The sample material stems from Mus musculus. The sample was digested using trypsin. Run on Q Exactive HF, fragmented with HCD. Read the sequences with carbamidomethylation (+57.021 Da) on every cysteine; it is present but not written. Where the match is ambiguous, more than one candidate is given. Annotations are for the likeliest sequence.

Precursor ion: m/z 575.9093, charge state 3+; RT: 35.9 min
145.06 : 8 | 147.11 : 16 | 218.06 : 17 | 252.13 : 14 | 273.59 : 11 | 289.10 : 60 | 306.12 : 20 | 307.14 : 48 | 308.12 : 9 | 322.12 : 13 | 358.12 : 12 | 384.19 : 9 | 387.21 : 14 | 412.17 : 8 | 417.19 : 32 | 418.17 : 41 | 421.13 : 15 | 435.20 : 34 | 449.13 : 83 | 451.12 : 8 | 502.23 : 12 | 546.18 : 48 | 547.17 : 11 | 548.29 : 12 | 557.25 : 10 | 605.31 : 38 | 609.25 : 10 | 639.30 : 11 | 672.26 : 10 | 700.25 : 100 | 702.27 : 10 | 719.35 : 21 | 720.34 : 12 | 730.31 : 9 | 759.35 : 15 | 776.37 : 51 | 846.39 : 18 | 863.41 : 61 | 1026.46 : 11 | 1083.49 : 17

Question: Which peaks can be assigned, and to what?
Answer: 700.25 = b7, 449.13 = b4, 289.10 = b3, 776.37 = y7, 307.14 = y2, 546.18 = b5, 418.17 = y3-NH3, 605.31 = y5, 435.20 = y3, 417.19 = y3-H2O, 719.35 = y6, 846.39 = y8-NH3, 218.06 = b2, 1083.49 = y10, 147.11 = y1, 421.13 = a4, 759.35 = y7-NH3, 252.13 = int(PPG), 502.23 = int(PPGYS), 548.29 = y4, 1026.46 = y9, 639.30 = y12++, 672.26 = a7, 145.06 = int(SG)

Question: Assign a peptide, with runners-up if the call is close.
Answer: CGACPPGYSGNGIQCK (confidence 0.99)

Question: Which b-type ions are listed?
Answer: b2, b3, b4, b5 and b7.

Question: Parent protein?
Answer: Thrombospondin-1 (Thbs1, P35441), residues 572 to 587.